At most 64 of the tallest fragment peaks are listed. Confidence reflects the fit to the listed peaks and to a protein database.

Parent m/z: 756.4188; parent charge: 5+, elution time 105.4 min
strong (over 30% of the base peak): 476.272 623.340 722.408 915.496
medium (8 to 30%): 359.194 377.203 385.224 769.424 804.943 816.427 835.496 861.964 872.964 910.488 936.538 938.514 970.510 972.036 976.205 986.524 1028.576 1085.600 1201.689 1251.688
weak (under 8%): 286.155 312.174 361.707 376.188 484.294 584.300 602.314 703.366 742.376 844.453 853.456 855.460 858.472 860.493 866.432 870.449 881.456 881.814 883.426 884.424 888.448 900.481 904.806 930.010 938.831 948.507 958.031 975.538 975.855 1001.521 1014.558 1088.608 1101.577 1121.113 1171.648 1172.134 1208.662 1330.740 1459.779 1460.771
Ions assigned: none made
Sequence: unassigned

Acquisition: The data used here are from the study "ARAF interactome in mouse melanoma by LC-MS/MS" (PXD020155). Origin (species): Mus musculus. NP40 lysis; anti-ARAF immunoprecipitation with protein-A magnetic beads; on-bead trypsin/LysC digestion; C18 StageTip desalting; nanoLC on a 50 cm C18 column; Q Exactive HF-X, data-dependent top-20 HCD, label-free. Proteolytic enzyme: trypsin. Run on Q Exactive HF-X, fragmented with HCD.